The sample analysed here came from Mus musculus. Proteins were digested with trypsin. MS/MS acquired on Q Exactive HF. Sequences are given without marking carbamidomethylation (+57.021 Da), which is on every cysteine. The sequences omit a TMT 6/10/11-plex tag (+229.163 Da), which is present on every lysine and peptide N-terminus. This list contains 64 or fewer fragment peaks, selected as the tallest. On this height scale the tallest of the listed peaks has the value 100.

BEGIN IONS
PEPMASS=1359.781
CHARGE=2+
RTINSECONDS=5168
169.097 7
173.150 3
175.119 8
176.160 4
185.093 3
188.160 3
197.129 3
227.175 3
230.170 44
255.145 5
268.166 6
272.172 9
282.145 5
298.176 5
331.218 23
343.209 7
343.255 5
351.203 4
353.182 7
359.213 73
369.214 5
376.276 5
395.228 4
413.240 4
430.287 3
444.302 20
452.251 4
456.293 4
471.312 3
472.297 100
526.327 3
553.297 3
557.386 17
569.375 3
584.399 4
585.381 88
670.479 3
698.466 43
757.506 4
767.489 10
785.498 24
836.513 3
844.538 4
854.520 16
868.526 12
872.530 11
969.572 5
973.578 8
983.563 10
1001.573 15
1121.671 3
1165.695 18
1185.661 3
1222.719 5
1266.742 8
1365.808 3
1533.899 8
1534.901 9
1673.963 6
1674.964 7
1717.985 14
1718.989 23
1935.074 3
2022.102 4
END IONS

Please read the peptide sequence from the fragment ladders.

Since the precursor at m/z 1359.781 has charge 2+, its neutral mass is 2717.547 Da.

Reading from the C-terminal end, the y series starts at water plus a proton (19.018):
y1 175.119: +156.101 = R
y2 272.172: +97.053 = P
y3 343.209: +71.037 = A
y4 456.293: +113.084 = L/I
y5 569.375: +113.082 = L/I
y? 868.526: +299.151 = a gap, perhaps L/I + W
y? 969.572: +101.046 = T
y? 1165.695: +196.123 = a gap, perhaps P + V
y? 1266.742: +101.047 = T
y? 1365.808: +99.066 = V
y? 1533.899: +168.091 = a gap, perhaps A + P
y? 1717.985: +184.086 = a gap, perhaps P + S
From: last y ion; to: whole peptide (MH+); difference: 1000.57 = an unassigned stretch

b series | from N-terminus | start H+ (1.007):
b1 359.213: +358.206 = E with the terminal +229.16
b2 472.297: +113.084 = L/I
b3 585.381: +113.084 = L/I
b4 698.466: +113.085 = L/I
b5 785.498: +87.032 = S
b6 872.530: +87.032 = S
b7 1001.573: +129.043 = E
b9 1185.661: +184.088 = a gap, perhaps P + S

Result: ELLLSSE<gap 184.088><gap 168.091>VT<gap 196.123>T<gap 299.151>LLAPR, incomplete where a mass is shown. Mass does not tell L from I, so L stands for either.

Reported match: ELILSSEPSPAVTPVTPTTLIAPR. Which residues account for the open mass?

Gap 184.088 -> PS (184.085)
Gap 168.091 -> PA (168.090)
Gap 196.123 -> PV (196.121)
Gap 299.151 -> PTT (299.148)
Its calculated mass is 2717.542 Da, and the precursor gives 2717.547.

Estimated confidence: 99%
Fragment ions: 169.097 (int(PA)); 175.119 (y1); 185.093 (int(PS)); 197.129 (int(PV)); 227.175 (int(LI)); 230.170 (cleaved tag); 255.145 (y2-NH3); 268.166 (int(PAV)); 272.172 (y2); 282.145 (int(PSP)); 298.176 (int(VTP)); 331.218 (a1); 343.209 (y3); 353.182 (int(PSPA)); 359.213 (b1); 369.214 (int(PAVT)); 395.228 (int(PVTP)); 413.240 (int(PTTL)); 444.302 (a2); 452.251 (int(PSPAV)); 456.293 (y4); 472.297 (b2); 526.327 (int(PTTLI)); 553.297 (int(PSPAVT)); 557.386 (a3); 569.375 (y5); 585.381 (b3); 698.466 (b4); 757.506 (a5); 767.489 (b5-H2O); 785.498 (b5); 844.538 (a6); 854.520 (b6-H2O); 868.526 (y8); 872.530 (b6); 969.572 (y9); 973.578 (a7); 983.563 (b7-H2O); 1001.573 (b7); 1165.695 (y11); 1185.661 (b9); 1266.742 (y12); 1365.808 (y13); 1533.899 (y15); 1534.901 (y15 13C); 1717.985 (y17); 1718.989 (y17 13C)